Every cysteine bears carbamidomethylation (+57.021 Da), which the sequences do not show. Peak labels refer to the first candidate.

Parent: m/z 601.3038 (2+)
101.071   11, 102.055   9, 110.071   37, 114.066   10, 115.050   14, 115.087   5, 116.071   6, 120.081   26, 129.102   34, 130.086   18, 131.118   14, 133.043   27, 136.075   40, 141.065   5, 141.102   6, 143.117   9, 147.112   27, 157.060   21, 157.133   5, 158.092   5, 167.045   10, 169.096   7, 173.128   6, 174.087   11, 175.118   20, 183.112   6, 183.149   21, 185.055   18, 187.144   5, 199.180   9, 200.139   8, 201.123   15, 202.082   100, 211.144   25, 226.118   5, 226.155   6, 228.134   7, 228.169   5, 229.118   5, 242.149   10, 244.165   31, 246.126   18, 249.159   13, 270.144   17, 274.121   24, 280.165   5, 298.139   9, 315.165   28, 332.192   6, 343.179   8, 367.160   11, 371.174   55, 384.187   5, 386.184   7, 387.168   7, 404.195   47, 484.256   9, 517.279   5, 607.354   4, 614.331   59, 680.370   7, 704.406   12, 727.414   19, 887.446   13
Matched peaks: 129.102 (y1-H2O+); 130.086 (y1-NH3+); 133.043 (immonium C(cam)); 147.112 (y1+); 174.087 (a2+); 185.055 (b2-NH3+); 202.082 (b2+); 226.155 (y2-H2O+); 244.165 (y2+); 298.139 (b3-NH3+); 315.165 (b3+); 371.174 (CLP internal); 386.184 (y3-H2O+); 387.168 (y3-NH3+); 404.195 (y3+); 484.256 (LCLP internal); 517.279 (y4+); 614.331 (y5+); 727.414 (y6+); 887.446 (y7+)
ID: SNLCLPICPK [very strong]
PTMs: only the fixed ones; Error: -5.4 ppm; Cleavages seen: 8 of 9; From protein: RCG59507 (Ly6c, A0A0G2K4Z4); Location: 71-80

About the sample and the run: The specimen is from Rattus norvegicus. Sample details: method: nanoLC-MS/MS, data-dependent acquisition, label-free. Peptides were generated by digestion with trypsin.